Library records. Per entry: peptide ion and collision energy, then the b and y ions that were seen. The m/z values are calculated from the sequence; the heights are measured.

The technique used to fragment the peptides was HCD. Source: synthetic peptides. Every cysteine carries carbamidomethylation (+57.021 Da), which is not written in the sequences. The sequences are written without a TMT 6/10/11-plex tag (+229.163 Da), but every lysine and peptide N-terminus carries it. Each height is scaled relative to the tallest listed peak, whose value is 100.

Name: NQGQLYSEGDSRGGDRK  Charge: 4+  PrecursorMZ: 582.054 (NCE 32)
266.692 40 y2^2+
335.531 100 y7^3+
344.213 9 b1
373.874 5 y8^3+
376.276 12 y1
381.227 5 y5^2+
392.881 32 y9^3+
464.906 8 y11^3+
472.272 13 b2
502.794 20 y7^2+
519.260 11 y12^3+
529.293 24 b3
532.377 4 y2
556.955 13 y13^3+
560.307 6 y8^2+
588.818 15 y9^2+
618.648 3 y15^3+
650.647 7 b16^3+
653.339 13 y10^2+
661.334 6 y16^3+
696.855 47 y11^2+
770.436 51 b5
778.387 35 y12^2+
834.929 10 y13^2+
897.416 19 b15^2+
927.469 5 y15^2+
933.499 7 b6
1321.622 16 b10

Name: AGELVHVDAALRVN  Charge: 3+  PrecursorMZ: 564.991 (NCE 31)
418.745 100 b6^2+
468.279 17 b7^2+
487.271 17 b3
497.775 39 y9^2+
501.314 6 y4
525.793 28 b8^2+
561.311 11 b9^2+
572.352 11 y5
596.830 11 b10^2+
600.355 44 b4
643.389 28 y6
699.424 100 b5
758.416 67 y7
857.484 44 y8
994.543 6 y9

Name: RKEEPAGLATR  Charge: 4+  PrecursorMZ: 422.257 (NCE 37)
175.119 100 y1
230.648 9 y4^2+
276.167 9 y2
291.529 31 b3^3+
334.543 49 b4^3+
343.203 6 y7^2+
347.204 58 y3
366.894 25 b5^3+
390.573 10 b6^3+
409.580 18 b7^3+
436.790 7 b3^2+
460.288 12 y4
470.954 7 b9^3+
501.311 11 b4^2+
517.309 42 y5
549.837 8 b5^2+
588.346 23 y6
613.867 38 b7^2+
685.399 34 y7

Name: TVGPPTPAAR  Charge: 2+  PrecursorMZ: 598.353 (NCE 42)
175.119 100 y1
246.156 9 y2
317.193 2 y3
331.218 97 b1
414.246 25 y4
430.286 43 b2
487.308 84 b3
515.294 2 y5
612.346 6 y6
709.399 13 y7
766.421 17 y8
782.461 11 b6
865.489 10 y9
950.551 3 b8